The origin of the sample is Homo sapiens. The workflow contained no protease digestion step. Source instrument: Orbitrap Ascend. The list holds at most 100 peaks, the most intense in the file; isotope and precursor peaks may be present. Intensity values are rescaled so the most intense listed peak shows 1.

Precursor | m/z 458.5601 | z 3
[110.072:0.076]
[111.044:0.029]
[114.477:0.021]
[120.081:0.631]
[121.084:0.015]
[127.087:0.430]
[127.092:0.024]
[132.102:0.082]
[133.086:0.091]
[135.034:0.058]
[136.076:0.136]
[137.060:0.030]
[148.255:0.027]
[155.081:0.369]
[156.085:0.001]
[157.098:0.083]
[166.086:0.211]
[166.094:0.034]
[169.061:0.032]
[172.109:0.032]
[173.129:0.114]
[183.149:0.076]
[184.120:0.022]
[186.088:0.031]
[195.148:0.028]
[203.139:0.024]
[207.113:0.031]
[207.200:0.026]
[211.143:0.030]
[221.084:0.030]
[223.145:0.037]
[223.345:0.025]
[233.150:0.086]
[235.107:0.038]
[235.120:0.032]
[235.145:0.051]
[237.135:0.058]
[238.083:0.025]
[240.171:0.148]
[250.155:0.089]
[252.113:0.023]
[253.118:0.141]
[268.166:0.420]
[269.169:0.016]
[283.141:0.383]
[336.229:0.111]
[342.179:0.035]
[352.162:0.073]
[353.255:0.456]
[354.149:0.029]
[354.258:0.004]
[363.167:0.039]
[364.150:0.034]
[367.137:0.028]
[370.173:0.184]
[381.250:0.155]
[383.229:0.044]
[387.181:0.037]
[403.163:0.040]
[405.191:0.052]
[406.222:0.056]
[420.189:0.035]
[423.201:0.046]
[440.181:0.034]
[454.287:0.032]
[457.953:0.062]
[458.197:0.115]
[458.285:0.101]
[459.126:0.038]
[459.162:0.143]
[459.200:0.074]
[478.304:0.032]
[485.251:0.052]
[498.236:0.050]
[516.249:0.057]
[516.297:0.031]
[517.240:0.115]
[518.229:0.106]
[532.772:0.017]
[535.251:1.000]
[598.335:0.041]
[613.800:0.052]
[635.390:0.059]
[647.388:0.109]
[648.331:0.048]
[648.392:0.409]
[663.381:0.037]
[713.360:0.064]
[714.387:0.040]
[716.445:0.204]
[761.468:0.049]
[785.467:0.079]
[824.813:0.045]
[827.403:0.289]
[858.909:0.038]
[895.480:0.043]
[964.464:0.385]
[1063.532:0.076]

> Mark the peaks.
{"485.251": "y3", "598.335": "y4", "713.360": "y5", "827.403": "y6", "964.464": "y7", "1063.532": "y8", "613.800": "y9(2+)", "283.141": "a2", "367.137": "internal HND", "110.072": "imm H", "120.081": "imm F", "136.076": "imm Y", "121.084": "imm F isotope"}

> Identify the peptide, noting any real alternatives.
FYVHNDIFRY (secure, 99%)
Probable second peptide in the scan: GPLLPGQSF, charge 2, m/z 458.25; its peaks: b2 155.081, y1 166.086, y2 253.118, b3 268.166, b4 381.250, b5 478.304, y5 535.251, y6 648.331, b7 663.381